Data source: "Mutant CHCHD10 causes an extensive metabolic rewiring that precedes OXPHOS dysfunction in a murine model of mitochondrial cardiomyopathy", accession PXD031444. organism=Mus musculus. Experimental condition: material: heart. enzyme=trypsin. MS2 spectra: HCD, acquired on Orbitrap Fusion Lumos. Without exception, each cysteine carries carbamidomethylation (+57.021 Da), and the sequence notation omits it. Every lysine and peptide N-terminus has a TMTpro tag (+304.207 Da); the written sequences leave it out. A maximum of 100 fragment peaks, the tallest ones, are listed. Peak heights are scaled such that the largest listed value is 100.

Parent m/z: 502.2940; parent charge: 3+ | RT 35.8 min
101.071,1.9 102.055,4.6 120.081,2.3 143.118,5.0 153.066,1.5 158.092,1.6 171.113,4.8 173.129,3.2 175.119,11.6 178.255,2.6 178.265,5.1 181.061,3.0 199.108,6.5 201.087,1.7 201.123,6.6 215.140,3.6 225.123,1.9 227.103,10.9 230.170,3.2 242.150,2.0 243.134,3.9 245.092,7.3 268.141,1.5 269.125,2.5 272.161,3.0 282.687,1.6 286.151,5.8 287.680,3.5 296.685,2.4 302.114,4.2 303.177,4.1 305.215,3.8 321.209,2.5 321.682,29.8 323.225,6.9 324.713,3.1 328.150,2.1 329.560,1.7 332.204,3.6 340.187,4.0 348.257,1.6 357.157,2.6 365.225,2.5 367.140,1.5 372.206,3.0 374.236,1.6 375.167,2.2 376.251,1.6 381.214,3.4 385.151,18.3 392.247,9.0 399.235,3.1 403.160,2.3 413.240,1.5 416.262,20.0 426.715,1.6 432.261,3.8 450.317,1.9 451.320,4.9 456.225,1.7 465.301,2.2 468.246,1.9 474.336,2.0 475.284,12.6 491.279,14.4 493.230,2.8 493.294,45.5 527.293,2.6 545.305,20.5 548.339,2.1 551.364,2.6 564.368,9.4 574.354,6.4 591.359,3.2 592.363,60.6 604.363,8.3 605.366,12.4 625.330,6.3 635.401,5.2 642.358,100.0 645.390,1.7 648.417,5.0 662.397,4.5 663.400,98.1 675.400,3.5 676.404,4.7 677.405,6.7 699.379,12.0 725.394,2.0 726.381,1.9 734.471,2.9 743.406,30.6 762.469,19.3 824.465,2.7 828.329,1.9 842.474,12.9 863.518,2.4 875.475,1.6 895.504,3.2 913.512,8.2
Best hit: STVAVTPEIQR
ID confidence: 0.99
Modifications: only the fixed ones
Formula: C59[13C]7H114N16[15N]2O21
Calculated mass: 1503.8581 Da
Share of listed intensity explained: 75%
Bond coverage: 10 of 10
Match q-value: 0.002
Source protein: Nebulette (Nebl, B7ZCI2)
Residues: 572-582
Measured neutral mass: 1503.860 Da
Residues the ladder does not order: none
Assignments: 101.071: immonium Q, 102.055: immonium E, 143.118: internal-VA-CO, 158.092: y1-NH3+, 171.113: internal-VA, 173.129: internal-TV-CO, 175.119: y1+, 199.108: internal-TP, 201.123: internal-TV, 215.140: internal-EI-CO, 225.123: internal-EI-H2O, 227.103: internal-PE, 242.150: internal-IQ, 243.134: internal-EI, 272.161: internal-TVA, 286.151: y2-NH3+, 303.177: y2+, 305.215: tag ion, 321.682: y5++, 328.150: internal-TPE, 340.187: internal-PEI, 372.206: y6++, 392.247: b1+, 399.235: y3-NH3+, 416.262: y3+, 465.301: a2+, 468.246: internal-PEIQ, 475.284: b2-H2O+, 493.294: b2+, 527.293: y4-H2O+, 545.305: y4+, 564.368: a3+, 574.354: b3-H2O+, 592.363: b3+, 625.330: y5-NH3+, 635.401: a4+, 642.358: y5+, 645.390: b4-H2O+, 663.400: b4+, 725.394: y6-H2O+, 726.381: y6-NH3+, 734.471: a5+, 743.406: y6+, 762.469: b5+, 824.465: y7-H2O+, 842.474: y7+, 863.518: b6+, 895.504: y8-H2O+, 913.512: y8+